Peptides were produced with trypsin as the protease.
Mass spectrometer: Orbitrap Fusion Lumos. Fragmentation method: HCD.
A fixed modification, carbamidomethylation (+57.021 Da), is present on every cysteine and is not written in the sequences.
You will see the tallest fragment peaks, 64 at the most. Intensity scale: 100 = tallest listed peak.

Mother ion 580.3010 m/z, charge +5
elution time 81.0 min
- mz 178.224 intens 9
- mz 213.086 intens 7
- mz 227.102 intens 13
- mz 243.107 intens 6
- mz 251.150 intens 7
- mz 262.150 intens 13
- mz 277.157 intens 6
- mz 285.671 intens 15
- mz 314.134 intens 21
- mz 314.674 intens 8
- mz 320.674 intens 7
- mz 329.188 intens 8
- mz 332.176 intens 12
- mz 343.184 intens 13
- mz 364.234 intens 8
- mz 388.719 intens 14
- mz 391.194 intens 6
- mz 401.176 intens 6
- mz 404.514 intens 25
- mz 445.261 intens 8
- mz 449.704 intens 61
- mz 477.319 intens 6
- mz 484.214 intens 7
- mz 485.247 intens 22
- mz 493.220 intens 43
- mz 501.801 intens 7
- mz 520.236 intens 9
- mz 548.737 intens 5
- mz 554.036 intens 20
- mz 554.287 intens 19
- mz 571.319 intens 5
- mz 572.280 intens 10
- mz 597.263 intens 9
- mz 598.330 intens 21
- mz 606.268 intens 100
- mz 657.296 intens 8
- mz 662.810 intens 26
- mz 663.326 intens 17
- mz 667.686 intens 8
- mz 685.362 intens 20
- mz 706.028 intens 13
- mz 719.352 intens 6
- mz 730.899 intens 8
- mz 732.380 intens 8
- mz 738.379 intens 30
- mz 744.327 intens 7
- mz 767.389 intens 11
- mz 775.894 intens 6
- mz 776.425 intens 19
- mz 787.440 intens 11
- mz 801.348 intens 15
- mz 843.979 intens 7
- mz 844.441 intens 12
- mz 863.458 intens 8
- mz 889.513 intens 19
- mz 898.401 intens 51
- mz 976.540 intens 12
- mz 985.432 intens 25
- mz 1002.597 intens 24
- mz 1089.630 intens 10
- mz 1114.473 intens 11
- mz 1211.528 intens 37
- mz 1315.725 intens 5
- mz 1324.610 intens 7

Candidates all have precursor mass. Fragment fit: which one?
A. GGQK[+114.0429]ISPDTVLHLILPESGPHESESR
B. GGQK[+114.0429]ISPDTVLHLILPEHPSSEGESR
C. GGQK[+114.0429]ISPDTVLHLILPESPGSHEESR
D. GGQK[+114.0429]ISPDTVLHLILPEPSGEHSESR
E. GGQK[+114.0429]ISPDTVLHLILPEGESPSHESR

GGQK[+114.0429]ISPDTVLHLILPESPGSHEESR, labeled C.

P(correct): 0.99
Fragment assignments: 213.086 = int(PD) | 227.102 = int(PE) | 243.107 = b3 | 251.150 = int(LH) | 262.150 = y2 | 314.134 = int(PDT) | 343.184 = b6^2+ | 364.234 = int(LHL) | 391.194 = y3 | 401.176 = y7^2+ | 404.514 = y11^3+ | 449.704 = y8^2+ | 477.319 = int(LHLI) | 484.214 = y9-H2O^2+ | 485.247 = b4 | 493.220 = y9^2+ | 520.236 = y4 | 548.737 = y10-H2O^2+ | 571.319 = int(QK[+114.0429]IS) | 597.263 = y11-H2O^2+ | 598.330 = b5 | 606.268 = y11^2+ | 657.296 = y5 | 662.810 = y12^2+ | 667.686 = y18^3+ | 685.362 = b6 | 706.028 = y19^3+ | 719.352 = y13^2+ | 730.899 = b13^2+ | 738.379 = y20^3+ | 744.327 = y6 | 767.389 = y21^3+ | 775.894 = y14^2+ | 787.440 = b14^2+ | 801.348 = y7 | 843.979 = b15^2+ | 898.401 = y8 | 985.432 = y9 | 1114.473 = y10 | 1211.528 = y11 | 1324.610 = y12